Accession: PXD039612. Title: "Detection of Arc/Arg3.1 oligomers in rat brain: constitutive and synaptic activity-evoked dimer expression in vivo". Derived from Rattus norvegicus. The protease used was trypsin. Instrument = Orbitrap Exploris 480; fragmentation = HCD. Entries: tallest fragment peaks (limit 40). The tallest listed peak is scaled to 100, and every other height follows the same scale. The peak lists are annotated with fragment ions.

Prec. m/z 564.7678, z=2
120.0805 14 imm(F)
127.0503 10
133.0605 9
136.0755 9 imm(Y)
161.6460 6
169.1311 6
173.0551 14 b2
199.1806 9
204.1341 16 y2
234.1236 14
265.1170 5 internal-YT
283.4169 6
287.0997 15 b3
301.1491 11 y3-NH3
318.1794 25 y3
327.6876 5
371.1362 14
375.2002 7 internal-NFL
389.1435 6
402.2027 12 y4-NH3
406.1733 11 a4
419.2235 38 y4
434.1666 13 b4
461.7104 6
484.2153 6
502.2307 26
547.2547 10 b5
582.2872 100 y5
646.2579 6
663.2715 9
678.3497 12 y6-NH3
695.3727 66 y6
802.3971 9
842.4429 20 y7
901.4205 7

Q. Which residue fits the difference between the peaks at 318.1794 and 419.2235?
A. For a gap of 101.0441, the match is threonine (T), with residue mass 101.0477.

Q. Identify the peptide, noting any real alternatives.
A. GDNFLYTNGK
Confidence in the match: almost certain
Competing matches: none

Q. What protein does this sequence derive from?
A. WD repeat-containing protein 1 (Wdr1, Q5RKI0), residues 29 to 38.

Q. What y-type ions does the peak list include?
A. y2, y3, y4, y5, y6 and y7.

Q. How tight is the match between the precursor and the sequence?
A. Since the calculated m/z is 564.7696, the error works out to -3.3 ppm.

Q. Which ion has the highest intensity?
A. Ion y5 is the peak at m/z 582.2872: the last 5 residues (YTNGK), charge 1+.